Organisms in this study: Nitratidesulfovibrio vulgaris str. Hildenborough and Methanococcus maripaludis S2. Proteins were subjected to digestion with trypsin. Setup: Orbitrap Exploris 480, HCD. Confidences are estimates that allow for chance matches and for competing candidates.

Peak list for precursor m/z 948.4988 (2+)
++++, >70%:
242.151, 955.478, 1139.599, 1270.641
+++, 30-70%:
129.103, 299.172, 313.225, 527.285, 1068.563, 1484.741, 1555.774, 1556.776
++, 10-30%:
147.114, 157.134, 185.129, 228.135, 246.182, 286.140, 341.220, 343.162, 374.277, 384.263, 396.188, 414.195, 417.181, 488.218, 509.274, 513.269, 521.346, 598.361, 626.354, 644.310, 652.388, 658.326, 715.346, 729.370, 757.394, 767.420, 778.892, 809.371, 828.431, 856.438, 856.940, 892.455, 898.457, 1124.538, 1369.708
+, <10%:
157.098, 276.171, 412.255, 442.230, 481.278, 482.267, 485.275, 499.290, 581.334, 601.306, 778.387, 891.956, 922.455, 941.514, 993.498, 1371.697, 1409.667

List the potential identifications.
IAGVADVMALGMDMFKVK
Confidence in the match: 0.99

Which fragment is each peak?
| m/z | ion |
|---|---|
| 129.103 | y1-H2O |
| 147.114 | y1 |
| 157.098 | int GV |
| 157.134 | a2 |
| 185.129 | b2 |
| 228.135 | int AGV |
| 242.151 | b3 |
| 246.182 | y2 |
| 276.171 | int FK |
| 286.140 | int VAD |
| 299.172 | int AGVA |
| 313.225 | a4 |
| 341.220 | b4 |
| 343.162 | int GVAD |
| 374.277 | y3 |
| 384.263 | a5 |
| 412.255 | b5 |
| 417.181 | int ADVM |
| 499.290 | a6 |
| 509.274 | b6-H2O |
| 521.346 | y4 |
| 527.285 | b6 |
| 598.361 | a7 |
| 626.354 | b7 |
| 652.388 | y5 |
| 757.394 | b8 |
| 767.420 | y6 |
| 778.387 | y14++ |
| 778.892 | y14++ iso1 |
| 828.431 | b9 |
| 856.438 | y16++ |
| 856.940 | y16++ iso1 |
| 891.956 | y17++ |
| 892.455 | y17++ iso1 |
| 898.457 | y7 |
| 941.514 | b10 |
| 955.478 | y8 |
| 1068.563 | y9 |
| 1139.599 | y10 |
| 1270.641 | y11 |
| 1369.708 | y12 |
| 1484.741 | y13 |
| 1555.774 | y14 |
| 1556.776 | y14 iso1 |

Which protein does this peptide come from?
inorganic diphosphatase (ppaC, Q72BJ9, Nitratidesulfovibrio vulgaris), residues 169 to 186.

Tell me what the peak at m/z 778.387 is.
The peak at m/z 778.387 belongs to y14++, i.e. the last 14 residues (ADVMALGMDMFKVK), charge 2+.

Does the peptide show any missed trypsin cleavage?
After K16; 1 in total.